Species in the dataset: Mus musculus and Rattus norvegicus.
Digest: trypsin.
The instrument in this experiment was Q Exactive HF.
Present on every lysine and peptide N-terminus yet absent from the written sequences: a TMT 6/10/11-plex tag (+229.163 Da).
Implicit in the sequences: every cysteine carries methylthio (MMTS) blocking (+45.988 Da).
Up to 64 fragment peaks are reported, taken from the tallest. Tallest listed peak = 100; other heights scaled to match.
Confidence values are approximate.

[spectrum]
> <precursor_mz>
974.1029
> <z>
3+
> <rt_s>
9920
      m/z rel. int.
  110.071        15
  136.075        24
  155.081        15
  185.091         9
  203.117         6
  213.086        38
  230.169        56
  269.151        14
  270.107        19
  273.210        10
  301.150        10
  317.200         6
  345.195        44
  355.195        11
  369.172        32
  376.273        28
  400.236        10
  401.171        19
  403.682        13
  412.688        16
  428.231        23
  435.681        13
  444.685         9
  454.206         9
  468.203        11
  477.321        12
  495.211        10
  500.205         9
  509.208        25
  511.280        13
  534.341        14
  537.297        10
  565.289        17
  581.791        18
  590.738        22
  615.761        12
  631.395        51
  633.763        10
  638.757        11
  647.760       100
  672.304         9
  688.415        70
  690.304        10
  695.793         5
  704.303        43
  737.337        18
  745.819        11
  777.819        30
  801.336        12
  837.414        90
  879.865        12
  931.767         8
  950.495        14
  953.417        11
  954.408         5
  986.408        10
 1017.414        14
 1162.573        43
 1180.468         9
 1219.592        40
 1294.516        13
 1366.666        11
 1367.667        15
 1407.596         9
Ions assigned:
110.07 imm H
136.08 imm Y
155.08 internal GP
185.09 internal PD-CO
213.09 internal PD
230.17 tag ion
270.11 internal GPD
317.20 a1
345.20 b1
376.27 y1
401.17 b5^2
428.23 b2-CH4SO
435.68 b6-H2O^2
444.69 b6^2
477.32 y2
500.21 b7-H2O^2
509.21 b7^2
534.34 y3
565.29 b3-CH4SO
581.79 y9^2
590.74 b8^2
631.40 y4
638.76 b9-H2O^2
647.76 b9^2
688.42 y5
695.79 b10-NH3^2
704.30 b10^2
737.34 b5-CH4SO
777.82 b11^2
801.34 b5
837.41 y6
879.87 b13^2
950.50 y7
953.42 b7-CH4SO
1017.41 b7
1162.57 y9
1180.47 b8
1219.59 y10
1294.52 b9
1366.67 y11
1367.67 y11 13C
1407.60 b10
Peptide: DM[+15.9949]HGDSEYNIM[+15.9949]FGPDICGPGTK - confident, 99%
PTMs: oxidation on M2 and oxidation on M11
Monoisotopic mass: 2919.2953 Da